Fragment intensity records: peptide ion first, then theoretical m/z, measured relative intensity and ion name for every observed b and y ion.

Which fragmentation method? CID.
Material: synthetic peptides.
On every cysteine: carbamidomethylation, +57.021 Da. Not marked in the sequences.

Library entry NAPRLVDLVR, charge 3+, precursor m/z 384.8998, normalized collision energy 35
  186.09 | 6 b2
  251.65 | 1 y4^2+
  274.19 | 2 y2
  326.20 | 1 b6^2+
  484.31 | 100 y8^2+
  502.30 | 7 y4
  519.82 | 2 y9^2+

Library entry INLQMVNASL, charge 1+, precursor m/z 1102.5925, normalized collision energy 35
  469.28 | 2 b4
  503.28 | 3 y5
  600.32 | 9 b5
  634.32 | 7 y6
  699.39 | 26 b6
  762.38 | 7 y7
  813.43 | 15 b7
  875.47 | 7 y8
  884.47 | 100 b8
  971.50 | 55 b9
  989.51 | 2 y9

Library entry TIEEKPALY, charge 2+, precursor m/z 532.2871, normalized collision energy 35
  182.08 | 11 y1
  215.14 | 30 b2
  295.17 | 3 y2
  344.18 | 5 b3
  425.22 | 6 y7^2+
  441.75 | 6 b8^2+
  463.26 | 5 y4
  473.22 | 5 b4
  481.76 | 3 y8^2+
  591.35 | 6 y5
  601.32 | 3 b5
  720.39 | 13 y6
  769.41 | 3 b7
  849.44 | 100 y7
  882.49 | 21 b8

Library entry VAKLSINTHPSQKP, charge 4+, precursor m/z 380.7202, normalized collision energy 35
  116.07 | 2 y1
  171.11 | 2 b2
  278.66 | 15 y5^2+
  303.49 | 1 y8^3+
  322.19 | 1 b9^3+
  341.19 | 2 y9^3+
  347.19 | 2 y6^2+
  363.73 | 1 b7^2+
  372.22 | 6 y3
  397.71 | 2 y7^2+
  450.59 | 28 y12^3+
  454.73 | 13 y8^2+
  459.26 | 2 y4
  468.94 | 13 b13^3+
  474.27 | 100 y13^3+
  482.78 | 3 b9^2+
  499.32 | 2 b5
  511.27 | 2 y9^2+
  554.79 | 3 y10^2+
  556.31 | 4 y5
  611.33 | 11 y11^2+
  612.41 | 3 b6
  638.85 | 1 b12^2+

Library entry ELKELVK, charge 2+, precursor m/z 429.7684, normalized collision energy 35
  147.11 | 30 y1
  243.13 | 6 b2
  244.66 | 1 y4^2+
  246.18 | 10 y2
  307.18 | 5 b5^2+
  308.71 | 7 y5^2+
  356.72 | 6 b6^2+
  359.27 | 31 y3
  365.25 | 100 y6^2+
  371.23 | 6 b3
  488.31 | 32 y4
  500.27 | 7 b4
  613.36 | 9 b5
  616.40 | 37 y5
  712.42 | 20 b6
  729.49 | 4 y6

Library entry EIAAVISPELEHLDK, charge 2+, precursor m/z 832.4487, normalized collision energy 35
  262.14 | 1 y2
  314.17 | 2 b3
  375.22 | 2 y3
  385.21 | 14 b4
  484.28 | 25 b5
  490.76 | 2 y8^2+
  512.28 | 7 y4
  534.27 | 3 y9^2+
  590.81 | 3 y10^2+
  597.36 | 16 b6
  640.35 | 1 y11^2+
  641.33 | 9 y5
  675.87 | 9 y12^2+
  684.39 | 13 b7
  701.88 | 5 b13^2+
  711.39 | 21 y13^2+
  754.41 | 7 y6
  759.40 | 1 b14^2+
  767.93 | 7 y14^2+
  781.45 | 2 b8
  883.45 | 4 y7
  910.49 | 2 b9
  980.50 | 62 y8
  1023.57 | 2 b10
  1067.54 | 100 y9
  1152.61 | 4 b11
  1180.62 | 88 y10
  1279.69 | 20 y11
  1289.67 | 3 b12
  1350.73 | 4 y12
  1402.76 | 3 b13
  1421.76 | 5 y13
  1517.78 | 3 b14